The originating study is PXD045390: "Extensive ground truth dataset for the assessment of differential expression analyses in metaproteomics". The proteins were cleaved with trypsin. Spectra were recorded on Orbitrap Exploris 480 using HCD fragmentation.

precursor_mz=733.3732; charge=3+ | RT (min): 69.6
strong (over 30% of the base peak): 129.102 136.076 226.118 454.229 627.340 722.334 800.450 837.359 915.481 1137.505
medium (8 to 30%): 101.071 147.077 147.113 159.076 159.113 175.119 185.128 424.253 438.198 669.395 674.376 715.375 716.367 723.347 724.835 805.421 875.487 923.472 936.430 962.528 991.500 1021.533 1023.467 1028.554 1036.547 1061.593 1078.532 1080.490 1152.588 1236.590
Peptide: KLKDNIYSVGGSVDPEDAYK (prob. 0.90)
Elemental formula: C97H152N24O34; Backbone bonds with an ion: 9 of 19; Observed mass: 2197.098 Da; Order not fixed by the main ion series: K1-Y7, P15-Y19
Annotated peaks: 147.113 y1+, 722.334 y6+, 837.359 y7+, 936.430 y8+, 1023.467 y9+, 1080.490 y10+, 1137.505 y11+, 1236.590 y12+, 875.487 b7+, 962.528 b8+, 1061.593 b9+, 129.102 y1-H2O+, 147.077 y2-NH3++, 136.076 immonium Y